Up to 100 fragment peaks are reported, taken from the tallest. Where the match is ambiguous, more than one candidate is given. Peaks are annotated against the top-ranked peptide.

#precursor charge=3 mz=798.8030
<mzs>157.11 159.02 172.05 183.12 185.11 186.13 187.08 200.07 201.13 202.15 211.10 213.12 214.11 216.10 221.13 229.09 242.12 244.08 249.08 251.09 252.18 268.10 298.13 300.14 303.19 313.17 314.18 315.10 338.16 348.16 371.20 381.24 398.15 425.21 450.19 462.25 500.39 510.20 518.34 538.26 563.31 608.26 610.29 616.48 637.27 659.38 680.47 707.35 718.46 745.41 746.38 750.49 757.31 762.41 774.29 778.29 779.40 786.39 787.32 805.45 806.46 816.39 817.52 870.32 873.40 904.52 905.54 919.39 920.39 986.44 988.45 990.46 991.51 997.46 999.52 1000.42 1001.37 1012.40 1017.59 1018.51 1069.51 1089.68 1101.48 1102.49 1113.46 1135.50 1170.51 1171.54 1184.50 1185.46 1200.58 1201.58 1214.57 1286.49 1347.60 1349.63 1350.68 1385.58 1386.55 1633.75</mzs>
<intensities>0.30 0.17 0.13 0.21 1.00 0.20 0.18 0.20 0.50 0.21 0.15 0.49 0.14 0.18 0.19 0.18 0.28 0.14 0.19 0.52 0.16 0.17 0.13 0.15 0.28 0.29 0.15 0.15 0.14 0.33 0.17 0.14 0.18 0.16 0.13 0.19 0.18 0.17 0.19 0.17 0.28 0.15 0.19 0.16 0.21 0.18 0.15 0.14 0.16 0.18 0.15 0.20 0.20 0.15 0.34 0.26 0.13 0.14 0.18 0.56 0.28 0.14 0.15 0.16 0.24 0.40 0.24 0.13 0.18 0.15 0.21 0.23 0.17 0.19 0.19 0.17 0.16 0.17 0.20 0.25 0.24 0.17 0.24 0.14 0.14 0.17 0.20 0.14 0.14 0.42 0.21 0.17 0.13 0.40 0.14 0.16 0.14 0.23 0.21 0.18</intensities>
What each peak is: 268.10 y2+ +LK(+8.01), 381.24 y3+ +L, 518.34 y4+ +H, 718.46 y6+ +SL, 805.45 y7+ +S, 904.52 y8+ +V, 1017.59 y9+ +L, 1349.63 y13+, 200.07 b2+ +QA, 313.17 b3+ +I, 762.41 b7+, 610.29 b12++, 251.09 y2-NH3+, 183.12 b2-NH3+, 510.20 b5-NH3+, 745.41 b7-NH3+, 680.47 b14-H2O++, 172.05 a2+, 806.46 y7+ iso1, 905.54 y8+ iso1, 1350.68 y13+ iso1
Plausible peptides:
1. QAIVDK(+8.01)VPSVSSSALVSSLHLLK(+8.01) (high, 99%)
Mass error: +0.3 ppm | Observed mass: 2393.387 Da | Order not shown by the fragments: Q1-A2, V4-V7, P8-V10, S13-A14, S18-L19, L22-K23

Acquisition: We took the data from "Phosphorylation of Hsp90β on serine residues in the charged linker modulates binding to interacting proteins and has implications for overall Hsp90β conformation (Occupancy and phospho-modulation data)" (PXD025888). This sample is of Homo sapiens origin. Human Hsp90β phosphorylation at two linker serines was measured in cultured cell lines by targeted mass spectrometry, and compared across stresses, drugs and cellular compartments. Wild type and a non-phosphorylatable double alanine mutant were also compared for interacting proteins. Data were collected on Orbitrap Fusion. Low-resolution MS/MS; allow 0.5 m/z on fragment masses.